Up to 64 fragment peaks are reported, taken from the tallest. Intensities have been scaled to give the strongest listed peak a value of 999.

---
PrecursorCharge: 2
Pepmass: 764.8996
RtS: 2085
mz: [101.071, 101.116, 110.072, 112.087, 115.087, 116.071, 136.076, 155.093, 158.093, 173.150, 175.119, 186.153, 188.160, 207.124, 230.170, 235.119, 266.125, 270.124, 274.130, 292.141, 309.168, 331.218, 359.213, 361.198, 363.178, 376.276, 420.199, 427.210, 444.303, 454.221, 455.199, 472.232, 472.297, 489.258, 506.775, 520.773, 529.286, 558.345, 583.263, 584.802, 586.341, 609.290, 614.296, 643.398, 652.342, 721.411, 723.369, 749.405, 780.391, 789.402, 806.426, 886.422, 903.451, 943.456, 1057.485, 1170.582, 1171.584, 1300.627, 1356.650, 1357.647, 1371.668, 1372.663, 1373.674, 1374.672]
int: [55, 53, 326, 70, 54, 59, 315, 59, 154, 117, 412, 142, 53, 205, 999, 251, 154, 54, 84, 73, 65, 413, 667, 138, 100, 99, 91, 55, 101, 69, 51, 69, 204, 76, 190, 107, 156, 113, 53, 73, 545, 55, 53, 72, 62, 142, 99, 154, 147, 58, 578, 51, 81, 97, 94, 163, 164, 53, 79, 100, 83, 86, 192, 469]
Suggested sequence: [TMT6plex]-ELNYGPHQWR
Conf.: 99%
Molecular formula: C67[13C]4H102N19[15N]O18; Calculated mass: 1527.7786 Da; Mass error: +4.0 ppm; Backbone bonds with an ion: 8 of 9; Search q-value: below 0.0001; From protein: Beta-galactosidase (lacZ, P00722); Residues: 944-953; Species: Escherichia coli; Measured neutral mass: 1527.785 Da; Order not fixed by the main ion series: P6-H7
Fragment assignments:
m/z 175.12: y(1)
m/z 361.20: y(2)
m/z 489.26: y(3)
m/z 723.37: y(5)
m/z 780.39: y(6)
m/z 943.46: y(7)
m/z 472.23: y(7)++
m/z 1170.58: y(9)
m/z 359.21: b(1)
m/z 472.30: b(2)
m/z 586.34: b(3)
m/z 749.41: b(4)
m/z 806.43: b(5)
m/z 520.77: b(7)++
m/z 584.80: b(8)++
m/z 158.09: y(1)-NH3
m/z 609.29: y(4)-NH3
m/z 789.40: b(5)-NH3
m/z 331.22: a(1)
m/z 444.30: a(2)
m/z 558.35: a(3)
m/z 721.41: a(4)
m/z 207.12: int PH-CO
m/z 235.12: int PH
m/z 266.13: int HQ
m/z 292.14: int GPH
m/z 363.18: int PHQ
m/z 420.20: int GPHQ
m/z 101.07: immonium Q
m/z 110.07: immonium H
m/z 112.09: immonium R-NH3
m/z 136.08: immonium Y
m/z 230.17: intact tag
m/z 1171.58: y(9) isotope

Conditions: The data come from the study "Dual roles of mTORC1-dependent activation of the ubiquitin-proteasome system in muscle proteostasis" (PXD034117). Source organism: Mus musculus. Recorded for this sample: material: skeletal muscle. Protein digestion was performed with trypsin. Source instrument: Q Exactive HF.